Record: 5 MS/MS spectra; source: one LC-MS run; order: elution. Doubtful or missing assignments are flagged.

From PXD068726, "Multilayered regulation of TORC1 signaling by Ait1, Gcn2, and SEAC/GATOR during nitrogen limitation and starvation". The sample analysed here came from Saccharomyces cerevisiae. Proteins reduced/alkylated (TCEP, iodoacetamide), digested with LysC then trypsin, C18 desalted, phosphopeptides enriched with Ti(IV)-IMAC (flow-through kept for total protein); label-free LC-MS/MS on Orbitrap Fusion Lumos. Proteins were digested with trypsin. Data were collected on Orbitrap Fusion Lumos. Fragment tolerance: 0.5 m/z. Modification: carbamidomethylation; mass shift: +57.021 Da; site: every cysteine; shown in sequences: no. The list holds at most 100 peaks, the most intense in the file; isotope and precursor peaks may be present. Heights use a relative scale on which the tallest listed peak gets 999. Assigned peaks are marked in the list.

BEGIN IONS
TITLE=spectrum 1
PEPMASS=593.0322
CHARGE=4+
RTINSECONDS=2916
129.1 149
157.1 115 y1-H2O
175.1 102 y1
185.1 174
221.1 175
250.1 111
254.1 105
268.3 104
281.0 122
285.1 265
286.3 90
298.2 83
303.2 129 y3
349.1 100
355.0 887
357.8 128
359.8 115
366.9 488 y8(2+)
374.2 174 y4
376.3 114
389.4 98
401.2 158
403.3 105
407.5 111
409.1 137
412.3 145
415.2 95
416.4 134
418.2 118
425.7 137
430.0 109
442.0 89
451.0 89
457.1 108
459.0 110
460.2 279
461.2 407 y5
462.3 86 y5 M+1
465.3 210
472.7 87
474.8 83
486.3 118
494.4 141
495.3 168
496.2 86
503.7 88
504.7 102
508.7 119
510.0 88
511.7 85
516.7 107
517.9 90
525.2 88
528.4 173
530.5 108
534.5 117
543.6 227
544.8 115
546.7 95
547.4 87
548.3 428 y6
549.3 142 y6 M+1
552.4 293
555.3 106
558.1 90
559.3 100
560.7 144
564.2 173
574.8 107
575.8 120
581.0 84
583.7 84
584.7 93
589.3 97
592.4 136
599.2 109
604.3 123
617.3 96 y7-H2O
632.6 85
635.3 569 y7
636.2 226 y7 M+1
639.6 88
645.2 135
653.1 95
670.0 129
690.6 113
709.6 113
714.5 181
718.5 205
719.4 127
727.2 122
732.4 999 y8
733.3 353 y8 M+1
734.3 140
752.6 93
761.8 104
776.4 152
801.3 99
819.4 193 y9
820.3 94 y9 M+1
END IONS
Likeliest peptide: KRPTS[Phospho]PSISGSGSGGNSPSSSAGAR 55%; KRPTSPSISGSGSGGNS[Phospho]PSSSAGAR 10%; KRPTSPS[Phospho]ISGSGSGGNSPSSSAGAR 10%; KRPT[Phospho]SPSISGSGSGGNSPSSSAGAR 10%

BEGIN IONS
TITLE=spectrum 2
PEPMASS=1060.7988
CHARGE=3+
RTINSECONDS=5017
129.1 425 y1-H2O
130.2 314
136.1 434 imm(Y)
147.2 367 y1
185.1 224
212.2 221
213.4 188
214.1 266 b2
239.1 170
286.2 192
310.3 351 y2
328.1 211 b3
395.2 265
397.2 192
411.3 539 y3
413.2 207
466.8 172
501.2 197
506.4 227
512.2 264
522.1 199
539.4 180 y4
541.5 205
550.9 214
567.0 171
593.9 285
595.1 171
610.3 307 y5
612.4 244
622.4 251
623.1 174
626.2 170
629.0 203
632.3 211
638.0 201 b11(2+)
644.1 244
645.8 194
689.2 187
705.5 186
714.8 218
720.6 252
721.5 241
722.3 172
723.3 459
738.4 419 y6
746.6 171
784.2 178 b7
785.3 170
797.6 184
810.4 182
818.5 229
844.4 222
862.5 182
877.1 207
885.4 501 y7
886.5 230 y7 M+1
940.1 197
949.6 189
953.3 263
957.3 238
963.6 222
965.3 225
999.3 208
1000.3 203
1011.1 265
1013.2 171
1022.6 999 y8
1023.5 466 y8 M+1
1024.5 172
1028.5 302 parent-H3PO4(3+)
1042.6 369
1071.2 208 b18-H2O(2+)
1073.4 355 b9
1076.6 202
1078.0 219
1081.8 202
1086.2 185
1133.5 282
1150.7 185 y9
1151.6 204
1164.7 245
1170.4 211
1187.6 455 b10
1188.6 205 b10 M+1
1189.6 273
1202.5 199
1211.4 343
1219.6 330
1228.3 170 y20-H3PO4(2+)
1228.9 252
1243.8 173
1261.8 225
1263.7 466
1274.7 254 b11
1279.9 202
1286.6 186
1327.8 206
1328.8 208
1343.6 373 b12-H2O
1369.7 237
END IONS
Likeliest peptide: VNNNADRCENSSFT[Phospho]NVQQHFQAQTYK 50%; VNNNADRCENSS[Phospho]FTNVQQHFQAQTYK 30%; VNNNADRCENS[Phospho]SFTNVQQHFQAQTYK 15%

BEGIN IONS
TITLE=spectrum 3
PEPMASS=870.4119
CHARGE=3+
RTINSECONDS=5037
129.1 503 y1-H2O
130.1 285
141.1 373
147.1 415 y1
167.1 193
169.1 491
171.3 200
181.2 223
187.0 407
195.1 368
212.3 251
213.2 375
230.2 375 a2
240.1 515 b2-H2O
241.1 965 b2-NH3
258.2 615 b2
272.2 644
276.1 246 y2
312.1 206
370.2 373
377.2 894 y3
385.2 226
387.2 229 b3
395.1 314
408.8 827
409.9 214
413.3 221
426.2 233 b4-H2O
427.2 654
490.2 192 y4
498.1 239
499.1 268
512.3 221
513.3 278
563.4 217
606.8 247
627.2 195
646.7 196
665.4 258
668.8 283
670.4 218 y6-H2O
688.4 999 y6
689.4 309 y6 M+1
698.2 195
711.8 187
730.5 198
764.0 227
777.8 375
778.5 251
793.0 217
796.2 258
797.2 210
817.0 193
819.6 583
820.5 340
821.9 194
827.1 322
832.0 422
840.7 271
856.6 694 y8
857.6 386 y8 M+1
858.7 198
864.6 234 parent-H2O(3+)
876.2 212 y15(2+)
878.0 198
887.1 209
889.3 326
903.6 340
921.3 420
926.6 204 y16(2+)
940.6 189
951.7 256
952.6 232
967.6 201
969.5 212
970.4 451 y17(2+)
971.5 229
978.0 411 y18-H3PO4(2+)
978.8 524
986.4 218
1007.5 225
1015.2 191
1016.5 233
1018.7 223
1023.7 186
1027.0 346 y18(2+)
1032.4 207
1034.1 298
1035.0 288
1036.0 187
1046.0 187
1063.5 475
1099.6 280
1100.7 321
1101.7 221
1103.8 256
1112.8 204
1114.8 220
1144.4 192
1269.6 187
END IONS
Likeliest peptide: QEEGLNSTVAEREET[Phospho]PAPTITEK 90%; QEEGLNST[Phospho]VAEREETPAPTITEK 5%
Chemical formula: C105H174N29O46P
Theoretical neutral mass: 2608.1905 Da

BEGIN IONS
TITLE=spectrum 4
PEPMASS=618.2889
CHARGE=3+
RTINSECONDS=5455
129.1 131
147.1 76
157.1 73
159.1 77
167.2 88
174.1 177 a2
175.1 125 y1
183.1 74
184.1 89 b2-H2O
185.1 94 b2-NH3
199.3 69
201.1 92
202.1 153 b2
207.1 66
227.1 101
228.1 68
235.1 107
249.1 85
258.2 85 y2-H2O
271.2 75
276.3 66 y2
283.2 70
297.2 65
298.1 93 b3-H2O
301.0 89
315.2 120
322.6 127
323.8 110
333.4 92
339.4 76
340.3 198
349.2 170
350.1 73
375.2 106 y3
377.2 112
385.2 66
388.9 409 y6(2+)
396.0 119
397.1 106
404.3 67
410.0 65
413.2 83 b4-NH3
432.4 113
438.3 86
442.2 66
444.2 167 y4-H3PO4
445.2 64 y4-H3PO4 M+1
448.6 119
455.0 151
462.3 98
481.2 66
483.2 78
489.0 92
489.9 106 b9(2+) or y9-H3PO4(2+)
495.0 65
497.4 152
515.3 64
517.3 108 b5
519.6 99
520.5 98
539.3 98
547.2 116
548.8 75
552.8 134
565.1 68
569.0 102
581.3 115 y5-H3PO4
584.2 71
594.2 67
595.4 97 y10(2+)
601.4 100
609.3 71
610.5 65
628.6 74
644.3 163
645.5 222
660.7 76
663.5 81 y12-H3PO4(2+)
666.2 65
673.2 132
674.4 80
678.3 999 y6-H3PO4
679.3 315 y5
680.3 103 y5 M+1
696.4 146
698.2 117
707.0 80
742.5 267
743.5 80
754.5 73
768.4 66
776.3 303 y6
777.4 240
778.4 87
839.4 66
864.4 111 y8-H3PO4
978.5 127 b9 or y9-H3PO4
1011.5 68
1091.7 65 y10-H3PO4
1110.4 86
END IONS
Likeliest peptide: NSNNSFLNSVPHS[Phospho]VTR 75%; NSNNSFLNS[Phospho]VPHSVTR 10%; NSNNSFLNSVPHSVT[Phospho]R 10%

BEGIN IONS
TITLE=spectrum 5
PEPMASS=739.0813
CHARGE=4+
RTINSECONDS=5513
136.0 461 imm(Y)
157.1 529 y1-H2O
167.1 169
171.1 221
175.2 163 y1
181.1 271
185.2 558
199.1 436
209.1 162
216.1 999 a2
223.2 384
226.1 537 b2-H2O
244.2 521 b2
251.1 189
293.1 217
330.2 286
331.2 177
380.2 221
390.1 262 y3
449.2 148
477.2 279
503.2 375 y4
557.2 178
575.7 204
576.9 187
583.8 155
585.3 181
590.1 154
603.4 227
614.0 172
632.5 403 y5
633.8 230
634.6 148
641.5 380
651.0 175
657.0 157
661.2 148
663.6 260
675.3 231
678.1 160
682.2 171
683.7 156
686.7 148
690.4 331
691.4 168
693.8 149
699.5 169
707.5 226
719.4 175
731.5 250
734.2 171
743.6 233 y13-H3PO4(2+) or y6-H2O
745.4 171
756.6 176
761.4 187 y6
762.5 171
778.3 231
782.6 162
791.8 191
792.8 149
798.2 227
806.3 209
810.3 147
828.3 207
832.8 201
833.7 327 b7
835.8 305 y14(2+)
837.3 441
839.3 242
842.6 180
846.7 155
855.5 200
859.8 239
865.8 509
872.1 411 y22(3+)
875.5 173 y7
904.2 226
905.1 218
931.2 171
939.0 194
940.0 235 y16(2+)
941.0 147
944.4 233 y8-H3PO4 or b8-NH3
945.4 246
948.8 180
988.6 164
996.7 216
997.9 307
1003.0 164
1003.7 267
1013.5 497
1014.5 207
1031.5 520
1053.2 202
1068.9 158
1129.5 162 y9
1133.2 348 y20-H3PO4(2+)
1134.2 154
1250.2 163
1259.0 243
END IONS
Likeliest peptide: NEPSYELQNAHSGLFHSS[Phospho]NEELTNR 65%; NEPSYELQNAHSGLFHS[Phospho]SNEELTNR 35%